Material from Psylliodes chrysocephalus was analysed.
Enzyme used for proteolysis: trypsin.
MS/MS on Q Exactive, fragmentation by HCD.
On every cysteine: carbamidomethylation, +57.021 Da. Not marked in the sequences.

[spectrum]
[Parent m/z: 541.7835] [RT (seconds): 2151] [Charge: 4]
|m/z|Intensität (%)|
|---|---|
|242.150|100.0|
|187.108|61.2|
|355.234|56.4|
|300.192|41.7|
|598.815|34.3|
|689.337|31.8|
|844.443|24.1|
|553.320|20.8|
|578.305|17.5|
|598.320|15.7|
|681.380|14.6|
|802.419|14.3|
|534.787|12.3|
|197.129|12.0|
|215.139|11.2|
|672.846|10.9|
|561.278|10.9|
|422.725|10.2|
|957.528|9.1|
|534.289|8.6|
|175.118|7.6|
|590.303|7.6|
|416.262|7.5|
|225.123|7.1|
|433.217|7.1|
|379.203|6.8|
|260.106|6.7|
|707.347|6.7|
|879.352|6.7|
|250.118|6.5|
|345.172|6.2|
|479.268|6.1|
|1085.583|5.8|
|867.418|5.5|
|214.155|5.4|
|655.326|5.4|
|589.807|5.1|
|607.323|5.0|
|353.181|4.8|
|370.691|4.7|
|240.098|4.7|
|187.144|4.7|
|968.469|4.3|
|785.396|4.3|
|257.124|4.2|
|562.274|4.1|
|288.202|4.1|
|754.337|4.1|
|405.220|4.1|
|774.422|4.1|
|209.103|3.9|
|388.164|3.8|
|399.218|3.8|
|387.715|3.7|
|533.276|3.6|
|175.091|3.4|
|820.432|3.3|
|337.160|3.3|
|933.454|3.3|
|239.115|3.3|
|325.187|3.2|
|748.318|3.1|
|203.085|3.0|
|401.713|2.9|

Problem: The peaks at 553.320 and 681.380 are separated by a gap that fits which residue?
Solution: Delta = 128.060; match: glutamine (Q) (residue mass 128.059).

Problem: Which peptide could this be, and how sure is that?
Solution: ELAHQQIMQQIYQHQLR - 0.99

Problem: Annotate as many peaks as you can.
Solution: 175.12 [y1]; 215.14 [a2]; 225.12 [b2-H2O]; 288.20 [y2]; 337.16 [internal AHQ]; 345.17 [b6-H2O++]; 388.16 [internal MQQ]; 401.71 [b7-H2O++]; 405.22 [y9+++]; 416.26 [y3]; 422.73 [y6++]; 433.22 [b4-H2O]; 479.27 [y7++]; 533.28 [internal QQIY]; 534.79 [y8-NH3++]; 553.32 [y4]; 561.28 [b5-H2O]; 598.82 [y9-NH3++]; 607.32 [y9++]; 672.85 [y10++]; 681.38 [y5]; 689.34 [b6-H2O]; 707.35 [b6]; 802.42 [b7-H2O]; 820.43 [b7]; 844.44 [y6]; 933.45 [b8-H2O]; 957.53 [y7]; 1085.58 [y8]